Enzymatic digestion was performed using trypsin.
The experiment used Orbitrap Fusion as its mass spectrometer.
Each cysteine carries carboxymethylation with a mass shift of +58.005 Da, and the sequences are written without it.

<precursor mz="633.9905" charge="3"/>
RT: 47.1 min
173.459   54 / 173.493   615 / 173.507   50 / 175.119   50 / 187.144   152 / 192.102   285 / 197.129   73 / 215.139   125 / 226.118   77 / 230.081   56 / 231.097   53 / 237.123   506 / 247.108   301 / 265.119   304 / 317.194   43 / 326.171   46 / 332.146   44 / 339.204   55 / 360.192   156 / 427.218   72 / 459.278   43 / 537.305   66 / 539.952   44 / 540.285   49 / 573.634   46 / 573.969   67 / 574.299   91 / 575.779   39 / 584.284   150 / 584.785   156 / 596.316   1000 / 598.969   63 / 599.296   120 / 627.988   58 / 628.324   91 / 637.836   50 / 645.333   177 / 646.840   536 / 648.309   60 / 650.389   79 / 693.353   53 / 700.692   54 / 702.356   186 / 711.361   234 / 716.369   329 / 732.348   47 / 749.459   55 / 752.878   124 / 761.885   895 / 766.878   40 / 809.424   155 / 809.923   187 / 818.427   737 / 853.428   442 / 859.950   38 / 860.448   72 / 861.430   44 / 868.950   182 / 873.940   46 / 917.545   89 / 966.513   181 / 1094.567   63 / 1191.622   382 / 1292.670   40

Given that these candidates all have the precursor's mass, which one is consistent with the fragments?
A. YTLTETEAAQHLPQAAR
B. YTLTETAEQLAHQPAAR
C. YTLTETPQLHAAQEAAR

Candidate C. Match counts for b and y ions: 11 for A, 11 for B and 19 for C.

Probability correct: 99%
Ions assigned: 175.119: y1; 187.144: int(TL-CO); 197.129: int(TL-H2O); 215.139: int(TL); 226.118: int(PQ); 231.097: int(TE); 237.123: a2; 247.108: b2-H2O; 265.119: b2; 317.194: y3; 332.146: int(TET); 339.204: int(PQL); 360.192: b3-H2O; 427.218: y8++; 574.299: y5; 584.284: b10-NH3++; 584.785: b10-NH3++ isotope; 596.316: y11++; 627.988: p-H2O+++; 628.324: b11++; 637.836: y12-H2O++; 645.333: y6; 646.840: y12++; 702.356: y13-H2O++; 711.361: y13++; 716.369: y7; 752.878: y14-H2O++; 761.885: y14++; 809.424: y15-H2O++; 809.923: y15-H2O++ isotope; 818.427: y15++; 853.428: y8; 859.950: y16-H2O++; 860.448: y16-H2O++ isotope; 868.950: y16++; 966.513: y9; 1094.567: y10; 1191.622: y11; 1292.670: y12